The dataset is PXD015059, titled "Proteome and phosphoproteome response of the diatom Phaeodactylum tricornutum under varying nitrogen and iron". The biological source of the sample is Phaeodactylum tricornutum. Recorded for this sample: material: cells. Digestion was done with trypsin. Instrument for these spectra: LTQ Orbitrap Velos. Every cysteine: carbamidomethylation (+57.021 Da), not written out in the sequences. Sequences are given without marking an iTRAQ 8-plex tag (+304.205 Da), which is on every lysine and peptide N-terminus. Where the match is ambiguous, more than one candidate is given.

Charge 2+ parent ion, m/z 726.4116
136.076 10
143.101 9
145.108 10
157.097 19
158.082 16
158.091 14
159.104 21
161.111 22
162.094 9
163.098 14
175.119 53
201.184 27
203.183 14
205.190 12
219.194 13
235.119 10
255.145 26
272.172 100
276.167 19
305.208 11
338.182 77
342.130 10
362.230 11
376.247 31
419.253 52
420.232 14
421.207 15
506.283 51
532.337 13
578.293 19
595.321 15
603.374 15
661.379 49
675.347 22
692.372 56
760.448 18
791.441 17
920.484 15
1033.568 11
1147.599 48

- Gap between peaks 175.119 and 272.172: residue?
  gap=97.053; residue=proline (P); residue mass=97.053

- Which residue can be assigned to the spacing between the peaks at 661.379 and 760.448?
  The distance between the peaks is 99.069, which fits the residue mass of valine (V), 99.068.

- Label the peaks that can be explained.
    175.119 y1 +R
  272.172 y2 +P
  595.321 y5 +PPE
  692.372 y6 +P
  791.441 y7 +V
  920.484 y8 +E
  1033.568 y9 +I
  419.253 b1 +N
  532.337 b2 +I
  661.379 b3 +E
  760.448 b4 +V
  158.091 y1-NH3
  255.145 y2-NH3
  578.293 y5-NH3
  675.347 y6-NH3
  421.207 internal PPPE

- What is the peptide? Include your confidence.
  #1 NIEVPPPEPR (secure)

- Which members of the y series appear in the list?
  y1, y2, y5, y6, y7, y8 and y9.

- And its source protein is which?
  Uncharacterized protein (PTTT1_LOCUS19056, A0A8J9X426), residues 193 to 202.